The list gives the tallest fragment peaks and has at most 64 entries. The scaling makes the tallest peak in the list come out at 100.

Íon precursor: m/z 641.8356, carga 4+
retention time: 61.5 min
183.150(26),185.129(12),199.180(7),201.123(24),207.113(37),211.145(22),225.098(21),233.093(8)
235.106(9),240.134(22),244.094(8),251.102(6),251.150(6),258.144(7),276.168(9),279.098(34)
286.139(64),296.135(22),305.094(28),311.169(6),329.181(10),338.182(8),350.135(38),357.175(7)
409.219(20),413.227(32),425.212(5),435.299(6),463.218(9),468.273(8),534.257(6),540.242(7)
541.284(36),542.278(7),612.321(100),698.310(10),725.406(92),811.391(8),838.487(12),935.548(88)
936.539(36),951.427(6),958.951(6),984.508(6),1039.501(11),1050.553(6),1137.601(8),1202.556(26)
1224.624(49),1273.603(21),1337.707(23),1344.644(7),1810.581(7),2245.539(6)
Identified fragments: 276.168 -> y2; 413.227 -> y3; 207.113 -> y3 2+; 541.284 -> y4; 612.321 -> y5; 725.406 -> y6; 838.487 -> y7; 935.548 -> y8; 468.273 -> y8 2+; 1050.553 -> y9; 1137.601 -> y10; 1224.624 -> y11; 1337.707 -> y12; 286.139 -> b3; 357.175 -> b4; 258.144 -> a3; 329.181 -> a4; 183.150 -> PL-CO internal; 185.129 -> LA internal; 201.123 -> IS internal; 211.145 -> PL internal; 225.098 -> SH internal; 235.106 -> AY internal; 251.102 -> YD-CO internal; 251.150 -> HI internal; 279.098 -> YD internal; 296.135 -> ASH internal; 338.182 -> SHI internal; 350.135 -> AYD internal; 409.219 -> LASH internal; 425.212 -> SHIS internal; 463.218 -> AYDL internal
Candidate sequences:
- GDLAAYDLLASHISSDPLLAQHTR (confidence 0.99)
Mods: none; Elemental formula: C112H178N32O37; Mass error: +4.0 ppm; Explained intensity: 77%; Cleavages seen: 13 of 23; Protein match: PCI domain-containing protein (SMACR_03510, A0A8S8ZHX5); Position in protein: 248-271; Protein's organism: Sordaria macrospora; Order taken from the database: G1-L3, A5-H12, T23-R24

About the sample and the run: Sampled organism(s): Sordaria macrospora. Protein cleavage by trypsin. Recorded with HCD fragmentation (instrument: Q Exactive HF).